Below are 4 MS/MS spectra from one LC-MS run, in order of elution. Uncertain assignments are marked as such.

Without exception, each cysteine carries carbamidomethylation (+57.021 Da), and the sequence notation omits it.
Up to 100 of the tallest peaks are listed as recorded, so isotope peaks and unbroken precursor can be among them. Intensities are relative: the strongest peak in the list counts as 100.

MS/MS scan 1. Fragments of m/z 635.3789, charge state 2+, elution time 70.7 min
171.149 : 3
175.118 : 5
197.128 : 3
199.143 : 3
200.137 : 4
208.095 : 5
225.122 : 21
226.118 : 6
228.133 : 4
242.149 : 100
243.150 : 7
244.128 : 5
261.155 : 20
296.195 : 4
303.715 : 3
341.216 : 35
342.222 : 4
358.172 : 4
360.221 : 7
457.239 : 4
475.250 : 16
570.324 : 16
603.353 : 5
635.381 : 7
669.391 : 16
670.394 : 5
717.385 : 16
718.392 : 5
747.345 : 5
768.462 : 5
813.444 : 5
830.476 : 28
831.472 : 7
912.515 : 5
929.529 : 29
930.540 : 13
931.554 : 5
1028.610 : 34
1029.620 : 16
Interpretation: LQVVLNKDVNK
Estimated confidence: 99%
Fragment matches: 261.155 is y2, 360.221 is y3, 475.250 is y4, 603.353 is y5, 717.385 is y6, 830.476 is y7, 929.529 is y8, 1028.610 is y9, 242.149 is b2, 341.216 is b3, 244.128 is y2-NH3, 457.239 is y4-H2O, 813.444 is y7-NH3, 912.515 is y8-NH3, 570.324 is y10-NH3^2, 225.122 is b2-NH3, 635.381 is precursor^2, 171.149 is int(VV-CO), 199.143 is int(VV), 200.137 is int(QV-CO), 228.133 is int(QV), 358.172 is int(NKD), 243.150 is b2 isotope, 342.222 is b3 isotope, 718.392 is y6 isotope, 831.472 is y7 isotope, 930.540 is y8 isotope, 1029.620 is y9 isotope

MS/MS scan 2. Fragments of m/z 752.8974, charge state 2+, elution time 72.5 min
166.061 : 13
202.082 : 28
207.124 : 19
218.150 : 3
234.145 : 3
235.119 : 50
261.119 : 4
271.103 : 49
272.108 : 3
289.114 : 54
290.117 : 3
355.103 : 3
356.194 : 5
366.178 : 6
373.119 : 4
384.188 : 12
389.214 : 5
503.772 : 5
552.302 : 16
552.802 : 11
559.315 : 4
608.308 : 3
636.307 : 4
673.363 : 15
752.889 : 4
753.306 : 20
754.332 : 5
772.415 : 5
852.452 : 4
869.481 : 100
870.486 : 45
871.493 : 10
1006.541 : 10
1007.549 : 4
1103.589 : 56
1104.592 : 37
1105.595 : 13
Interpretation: SNSIPHPINGVGGGAK
Estimated confidence: 90%
Fragment matches: 218.150 is y2, 389.214 is y5, 869.481 is y10, 1006.541 is y11, 503.772 is y11^2, 1103.589 is y12, 552.302 is y12^2, 202.082 is b2, 289.114 is b3, 636.307 is b6, 852.452 is y10-NH3, 271.103 is b3-H2O, 384.188 is b4-H2O, 261.119 is a3, 207.124 is int(PH-CO), 235.119 is int(PH), 272.108 is b3-H2O isotope, 290.117 is b3 isotope, 552.802 is y12^2 isotope, 870.486 is y10 isotope, 871.493 is y10 2nd isotope, 1007.549 is y11 isotope, 1104.592 is y12 isotope, 1105.595 is y12 2nd isotope

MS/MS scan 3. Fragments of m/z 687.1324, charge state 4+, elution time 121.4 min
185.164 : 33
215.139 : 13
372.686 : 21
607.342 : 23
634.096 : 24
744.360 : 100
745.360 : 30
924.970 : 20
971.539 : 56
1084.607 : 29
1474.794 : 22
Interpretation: VLPPEIAVKEQENTIIVKPQEQSR
Estimated confidence: 60%
Fragment matches: 744.360 is y6, 372.686 is y6^2, 971.539 is y8, 1084.607 is y9, 634.096 is y22^4, 185.164 is a2, 215.139 is int(TI), 607.342 is int(PPEIAV), 745.360 is y6 isotope

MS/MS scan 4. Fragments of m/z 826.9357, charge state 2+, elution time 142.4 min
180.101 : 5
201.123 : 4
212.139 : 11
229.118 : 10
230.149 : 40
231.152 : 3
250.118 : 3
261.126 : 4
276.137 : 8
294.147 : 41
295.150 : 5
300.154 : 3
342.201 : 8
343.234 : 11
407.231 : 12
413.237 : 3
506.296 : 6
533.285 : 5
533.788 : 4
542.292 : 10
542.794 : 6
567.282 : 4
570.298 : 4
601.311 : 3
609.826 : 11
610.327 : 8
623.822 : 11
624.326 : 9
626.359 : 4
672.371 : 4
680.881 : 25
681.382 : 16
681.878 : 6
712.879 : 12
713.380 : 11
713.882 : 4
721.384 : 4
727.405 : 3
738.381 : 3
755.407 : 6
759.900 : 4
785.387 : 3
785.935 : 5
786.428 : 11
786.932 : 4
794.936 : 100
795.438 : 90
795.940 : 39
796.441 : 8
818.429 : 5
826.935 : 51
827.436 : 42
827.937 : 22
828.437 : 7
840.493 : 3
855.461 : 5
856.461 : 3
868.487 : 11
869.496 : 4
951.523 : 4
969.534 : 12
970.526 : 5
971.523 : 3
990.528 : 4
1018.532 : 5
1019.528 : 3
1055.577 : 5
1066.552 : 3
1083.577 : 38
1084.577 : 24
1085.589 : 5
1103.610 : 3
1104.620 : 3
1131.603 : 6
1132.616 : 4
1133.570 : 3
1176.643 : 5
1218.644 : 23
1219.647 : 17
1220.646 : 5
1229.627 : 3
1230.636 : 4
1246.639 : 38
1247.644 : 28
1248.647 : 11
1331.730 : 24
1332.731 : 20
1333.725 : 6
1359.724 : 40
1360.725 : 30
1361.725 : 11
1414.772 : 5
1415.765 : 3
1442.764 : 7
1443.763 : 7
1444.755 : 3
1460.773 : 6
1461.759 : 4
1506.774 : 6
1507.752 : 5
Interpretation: LDLAGRELTNYLM(ox)K
Estimated confidence: 99%
Fragment matches: 294.147 is y2, 407.231 is y3, 570.298 is y4, 785.387 is y6, 712.879 is y12^2, 229.118 is b2, 342.201 is b3, 413.237 is b4, 626.359 is b6, 755.407 is b7, 868.487 is b8, 969.534 is b9, 1083.577 is b10, 542.292 is b10^2, 1246.639 is b11, 623.822 is b11^2, 1359.724 is b12, 230.149 is y2-CH4SO, 276.137 is y2-H2O, 343.234 is y3-CH4SO, 506.296 is y4-CH4SO, 721.384 is y6-CH4SO, 680.881 is y12-CH4SO^2, 738.381 is b7-NH3, 951.523 is b9-H2O, 1066.552 is b10-NH3, 533.285 is b10-H2O^2, 1442.764 is b13-CH4SO, 201.123 is a2, 727.405 is a7, 840.493 is a8, 1055.577 is a10, 1218.644 is a11, 1331.730 is a12, 794.936 is precursor-CH4SO^2, 818.429 is precursor-NH3^2, 826.935 is precursor^2, 261.126 is int(LM(ox)), 300.154 is int(DLA), 231.152 is y2-CH4SO isotope, 295.150 is y2 isotope, 533.788 is b10-H2O^2 isotope, 542.794 is b10^2 isotope, 624.326 is b11^2 isotope, 681.382 is y12-CH4SO^2 isotope, 681.878 is y12-CH4SO^2 2nd isotope, 713.380 is y12^2 isotope, 713.882 is y12^2 2nd isotope, 795.438 is precursor-CH4SO^2 isotope, 795.940 is precursor-CH4SO^2 2nd isotope, 796.441 is precursor-CH4SO^2 3rd isotope, 827.436 is precursor^2 isotope, 827.937 is precursor^2 2nd isotope, 828.437 is precursor^2 3rd isotope, 869.496 is b8 isotope, 1084.577 is b10 isotope, 1085.589 is b10 2nd isotope, 1219.647 is a11 isotope, 1220.646 is a11 2nd isotope, 1247.644 is b11 isotope, 1248.647 is b11 2nd isotope, 1332.731 is a12 isotope, 1333.725 is a12 2nd isotope, 1360.725 is b12 isotope, 1361.725 is b12 2nd isotope, 1443.763 is b13-CH4SO isotope, 1444.755 is b13-CH4SO 2nd isotope

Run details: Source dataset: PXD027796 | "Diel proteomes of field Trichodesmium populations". Protease for the digest: trypsin. Instrument: Q Exactive HF.